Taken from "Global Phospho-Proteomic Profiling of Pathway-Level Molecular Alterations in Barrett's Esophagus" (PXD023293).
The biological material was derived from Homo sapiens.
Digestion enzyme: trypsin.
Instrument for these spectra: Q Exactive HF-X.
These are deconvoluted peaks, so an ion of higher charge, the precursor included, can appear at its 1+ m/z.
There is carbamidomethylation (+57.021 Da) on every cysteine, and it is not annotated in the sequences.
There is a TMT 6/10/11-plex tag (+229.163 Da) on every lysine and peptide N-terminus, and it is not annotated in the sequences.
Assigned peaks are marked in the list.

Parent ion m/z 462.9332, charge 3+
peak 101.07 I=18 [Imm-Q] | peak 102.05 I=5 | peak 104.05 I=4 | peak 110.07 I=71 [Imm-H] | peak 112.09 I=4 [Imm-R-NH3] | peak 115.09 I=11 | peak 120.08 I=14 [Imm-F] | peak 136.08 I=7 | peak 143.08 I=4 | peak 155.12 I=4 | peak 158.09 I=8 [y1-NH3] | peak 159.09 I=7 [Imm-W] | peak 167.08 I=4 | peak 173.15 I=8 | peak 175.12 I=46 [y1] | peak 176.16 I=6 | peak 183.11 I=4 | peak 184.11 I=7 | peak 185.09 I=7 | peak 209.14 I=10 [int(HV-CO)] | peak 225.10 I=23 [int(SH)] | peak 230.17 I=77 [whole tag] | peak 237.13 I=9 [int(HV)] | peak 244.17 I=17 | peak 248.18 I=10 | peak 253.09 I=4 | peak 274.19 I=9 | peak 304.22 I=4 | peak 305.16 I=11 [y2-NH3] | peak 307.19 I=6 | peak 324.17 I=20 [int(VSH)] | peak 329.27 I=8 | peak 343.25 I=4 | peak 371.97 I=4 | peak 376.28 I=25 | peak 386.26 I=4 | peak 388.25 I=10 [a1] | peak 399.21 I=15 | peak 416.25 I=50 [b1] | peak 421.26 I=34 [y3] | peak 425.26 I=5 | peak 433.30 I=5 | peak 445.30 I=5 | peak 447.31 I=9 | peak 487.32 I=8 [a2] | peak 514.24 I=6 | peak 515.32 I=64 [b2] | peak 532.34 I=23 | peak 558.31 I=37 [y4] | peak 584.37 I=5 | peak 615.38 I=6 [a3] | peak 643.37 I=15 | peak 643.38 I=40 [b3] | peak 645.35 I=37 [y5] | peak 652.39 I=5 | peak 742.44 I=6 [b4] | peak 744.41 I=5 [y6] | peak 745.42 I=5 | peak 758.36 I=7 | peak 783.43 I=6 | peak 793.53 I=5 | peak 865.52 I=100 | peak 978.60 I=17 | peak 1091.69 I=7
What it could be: {"WVQVSHVFR": "99%"}
Molecular formula: C63[13C]4H100N17[15N]O14
Source protein: F-box only protein 50 (NCCRP1, Q6ZVX7)
Protein positions: 227-235
Measured neutral mass: 1385.778 Da
Residues the ladder does not order: V7-F8